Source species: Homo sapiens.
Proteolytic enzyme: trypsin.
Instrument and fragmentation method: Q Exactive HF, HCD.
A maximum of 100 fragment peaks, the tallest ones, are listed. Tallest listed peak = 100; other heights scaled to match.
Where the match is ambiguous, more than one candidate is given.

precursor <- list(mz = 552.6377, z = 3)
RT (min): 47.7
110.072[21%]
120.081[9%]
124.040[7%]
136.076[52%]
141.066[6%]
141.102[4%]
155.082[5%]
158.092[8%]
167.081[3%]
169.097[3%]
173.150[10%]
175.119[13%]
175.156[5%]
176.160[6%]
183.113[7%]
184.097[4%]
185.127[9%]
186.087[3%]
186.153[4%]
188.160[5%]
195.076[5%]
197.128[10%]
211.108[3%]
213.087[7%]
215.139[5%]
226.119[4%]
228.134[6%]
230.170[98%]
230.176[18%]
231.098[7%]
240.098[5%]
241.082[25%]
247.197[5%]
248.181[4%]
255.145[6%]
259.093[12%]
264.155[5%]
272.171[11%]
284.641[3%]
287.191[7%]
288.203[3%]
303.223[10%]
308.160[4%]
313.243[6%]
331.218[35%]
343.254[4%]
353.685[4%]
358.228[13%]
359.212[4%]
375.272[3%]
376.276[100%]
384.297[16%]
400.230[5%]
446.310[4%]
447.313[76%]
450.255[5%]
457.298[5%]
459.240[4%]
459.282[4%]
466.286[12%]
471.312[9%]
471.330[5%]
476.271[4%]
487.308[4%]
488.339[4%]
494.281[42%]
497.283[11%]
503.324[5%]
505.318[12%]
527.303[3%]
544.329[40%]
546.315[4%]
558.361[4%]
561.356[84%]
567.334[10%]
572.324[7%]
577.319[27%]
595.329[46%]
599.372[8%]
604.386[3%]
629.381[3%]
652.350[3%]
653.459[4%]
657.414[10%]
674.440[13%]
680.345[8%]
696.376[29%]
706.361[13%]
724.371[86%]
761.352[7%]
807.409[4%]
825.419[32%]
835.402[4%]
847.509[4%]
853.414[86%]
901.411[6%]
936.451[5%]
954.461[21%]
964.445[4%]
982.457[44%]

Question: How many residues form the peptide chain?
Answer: The peptide has 10 residues.

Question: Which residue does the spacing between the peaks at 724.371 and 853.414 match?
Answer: It works out to 129.043, which fits glutamate (E) (residue mass 129.043).

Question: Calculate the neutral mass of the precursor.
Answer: It is 1654.891 Da, since (m/z − 1.00728) × 3 gives that value.

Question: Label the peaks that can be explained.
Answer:
y1: 376.276
y2: 447.313
y3: 561.356
y4: 674.440
b1: 331.218
b2: 494.281
b3: 595.329
b4: 724.371
b5: 853.414
b6: 982.457
y3-NH3: 544.329
y4-NH3: 657.414
b2-H2O: 476.271
b3-H2O: 577.319
b4-H2O: 706.361
b5-H2O: 835.402
b6-H2O: 964.445
a1: 303.223
a2: 466.286
a3: 567.334
a4: 696.376
a5: 825.419
a6: 954.461
int. NA-CO: 158.092
int. NA: 186.087
int. TE-H2O: 213.087
int. LN: 228.134
int. TE: 231.098
int. EE-H2O: 241.082
int. EE: 259.093
imm. Y: 136.076
tag ion: 230.170

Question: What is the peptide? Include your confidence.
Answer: (tmt)-TYTEEELNAK(tmt) (99%)

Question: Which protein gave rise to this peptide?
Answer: [F-actin]-monooxygenase MICAL3 (MICAL3, Q7RTP6), residues 1818 to 1827.

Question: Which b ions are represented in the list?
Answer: b1, b2, b3, b4, b5 and b6.

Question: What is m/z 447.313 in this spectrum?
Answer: The annotation at m/z 447.313 is y2, which stands for the last 2 residues (AK), charge 1+.

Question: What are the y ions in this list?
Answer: y1, y2, y3 and y4.